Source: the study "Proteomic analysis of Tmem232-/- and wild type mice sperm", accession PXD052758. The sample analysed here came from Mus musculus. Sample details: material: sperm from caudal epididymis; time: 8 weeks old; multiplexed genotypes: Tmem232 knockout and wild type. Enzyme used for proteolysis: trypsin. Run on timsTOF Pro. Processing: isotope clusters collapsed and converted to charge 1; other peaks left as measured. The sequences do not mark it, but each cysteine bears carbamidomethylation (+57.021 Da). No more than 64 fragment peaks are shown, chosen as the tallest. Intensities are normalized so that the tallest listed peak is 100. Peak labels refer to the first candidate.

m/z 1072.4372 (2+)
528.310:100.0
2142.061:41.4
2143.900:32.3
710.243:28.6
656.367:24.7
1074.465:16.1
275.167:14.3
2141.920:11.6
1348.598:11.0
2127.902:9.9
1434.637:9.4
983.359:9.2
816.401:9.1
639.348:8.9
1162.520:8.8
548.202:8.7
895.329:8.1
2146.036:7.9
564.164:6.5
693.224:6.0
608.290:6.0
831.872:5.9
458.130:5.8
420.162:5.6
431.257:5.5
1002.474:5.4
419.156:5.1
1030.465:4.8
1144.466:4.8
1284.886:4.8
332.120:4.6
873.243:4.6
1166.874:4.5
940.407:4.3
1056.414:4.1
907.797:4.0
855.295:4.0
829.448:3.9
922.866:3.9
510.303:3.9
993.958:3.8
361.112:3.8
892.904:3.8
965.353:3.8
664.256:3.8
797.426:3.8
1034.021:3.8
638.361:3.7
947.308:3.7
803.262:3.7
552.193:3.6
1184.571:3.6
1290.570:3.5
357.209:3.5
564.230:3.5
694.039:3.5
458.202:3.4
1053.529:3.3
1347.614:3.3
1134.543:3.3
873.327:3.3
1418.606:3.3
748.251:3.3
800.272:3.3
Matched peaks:
ion	m/z
y3 +AGK	275.167
y5 +GV	431.257
y6 +P	528.310
y7 +Q	656.367
y8 +C	816.401
y9 +W	1002.474
y10 +C	1162.520
y11 +Q	1290.570
y12 +G	1347.614
y13 +S	1434.637
b6	710.243
y4-NH3	357.209
y7-NH3	639.348
b3-H2O	332.120
First choice: SFDCEASGQCWCQPGVAGK (99%)
PTMs: only the fixed ones | Monoisotopic mass: 2142.8557 Da | Mass error: +1.9 ppm | Explained intensity: 42% | Bond coverage: 10 of 18 | From protein: Laminin subunit alpha-2 (Lama2, Q60675) | Location: 972-990